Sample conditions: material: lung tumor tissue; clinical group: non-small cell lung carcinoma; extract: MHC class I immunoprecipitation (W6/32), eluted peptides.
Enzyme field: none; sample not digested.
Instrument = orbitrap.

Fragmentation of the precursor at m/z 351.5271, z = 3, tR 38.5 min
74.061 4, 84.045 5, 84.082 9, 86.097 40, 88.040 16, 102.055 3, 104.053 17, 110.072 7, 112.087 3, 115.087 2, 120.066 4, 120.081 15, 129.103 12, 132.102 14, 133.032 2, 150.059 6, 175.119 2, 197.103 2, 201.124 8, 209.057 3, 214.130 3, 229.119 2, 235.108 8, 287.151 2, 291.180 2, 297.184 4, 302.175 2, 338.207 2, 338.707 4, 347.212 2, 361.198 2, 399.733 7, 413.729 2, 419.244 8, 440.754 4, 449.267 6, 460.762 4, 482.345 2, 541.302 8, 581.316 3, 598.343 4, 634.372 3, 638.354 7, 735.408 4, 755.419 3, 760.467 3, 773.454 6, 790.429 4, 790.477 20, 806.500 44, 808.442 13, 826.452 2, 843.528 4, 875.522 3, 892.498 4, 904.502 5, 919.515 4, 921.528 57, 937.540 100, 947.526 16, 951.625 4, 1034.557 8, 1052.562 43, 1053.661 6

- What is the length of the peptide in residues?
  Its length is 8 residues.

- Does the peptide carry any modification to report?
  Modifications to report: none.

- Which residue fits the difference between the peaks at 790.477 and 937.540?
  The gap comes to 147.063. The residue that fits is phenylalanine (F), residue mass 147.068.

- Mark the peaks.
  [(84.08, "immonium K-NH3"), (86.10, "immonium L/I"), (88.04, "a1"), (104.05, "immonium M"), (112.09, "immonium R-NH3"), (120.08, "immonium F"), (150.06, "y1"), (235.11, "a2"), (419.24, "y3"), (460.76, "y7-NH3++"), (634.37, "y5"), (773.45, "y6-NH3"), (790.43, "b6"), (790.48, "y6"), (937.54, "y7"), (1052.56, "parent")]

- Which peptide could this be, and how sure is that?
  * DFRSKRLM [secure, 99%]

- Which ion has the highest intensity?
  The peak at m/z 937.540 comes from y7, that is, the last 7 residues (FRSKRLM), charge 1+.

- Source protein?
  Rho guanine nucleotide exchange factor 1 (ARHGEF1, Q92888), residues 156 to 163.